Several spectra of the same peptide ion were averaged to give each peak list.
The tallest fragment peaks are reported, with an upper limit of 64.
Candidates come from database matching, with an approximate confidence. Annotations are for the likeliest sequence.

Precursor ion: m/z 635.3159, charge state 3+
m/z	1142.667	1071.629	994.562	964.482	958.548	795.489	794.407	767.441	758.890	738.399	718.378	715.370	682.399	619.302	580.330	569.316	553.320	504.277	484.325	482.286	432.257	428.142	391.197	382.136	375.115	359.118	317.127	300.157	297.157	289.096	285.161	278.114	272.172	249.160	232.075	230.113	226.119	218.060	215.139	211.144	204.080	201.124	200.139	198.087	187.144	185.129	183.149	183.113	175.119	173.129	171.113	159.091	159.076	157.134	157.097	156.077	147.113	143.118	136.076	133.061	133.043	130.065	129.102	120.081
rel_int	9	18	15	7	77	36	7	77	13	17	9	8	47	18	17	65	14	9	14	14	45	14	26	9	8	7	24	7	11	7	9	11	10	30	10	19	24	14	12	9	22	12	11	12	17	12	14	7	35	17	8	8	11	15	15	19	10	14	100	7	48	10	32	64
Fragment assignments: 175.119 -> y1 | 432.257 -> y4 | 569.316 -> y5 | 285.161 -> y5 2+ | 682.399 -> y6 | 795.489 -> y7 | 958.548 -> y8 | 1071.629 -> y9 | 1142.667 -> y10 | 715.370 -> y13 2+ | 758.890 -> y14 2+ | 794.407 -> y15 2+ | 157.097 -> b2 | 317.127 -> b3 | 129.102 -> a2 | 143.118 -> int(GL-CO) | 157.134 -> int(AI-CO) | 159.076 -> int(AS) | 171.113 -> int(GL) | 173.129 -> int(LS-CO) | 183.113 -> int(LS-H2O) | 185.129 -> int(AI) | 201.124 -> int(LS) | 204.080 -> int(C[Carbamidomethyl]A-CO) | 218.060 -> int(GC[Carbamidomethyl]) | 232.075 -> int(C[Carbamidomethyl]A) | 289.096 -> int(GC[Carbamidomethyl]A) | 300.157 -> int(DAI) | 359.118 -> int(GDDA) | 375.115 -> int(SGDD) | 133.043 -> immonium C(cam) | 136.076 -> immonium Y
Sequence: VGC[Carbamidomethyl]ASGDDAIYLLHGLSR (confident)
PTMs: carbamidomethylation on C3
Intensity explained: 58%
Bond coverage: 12 of 17
Protein: Putative glutamate--cysteine ligase 2 (ybdK, P77213)
Order taken from the database: V1-G2, G6-D8, G15-S17

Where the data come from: The sample is from Escherichia coli. Fragmentation type: HCD.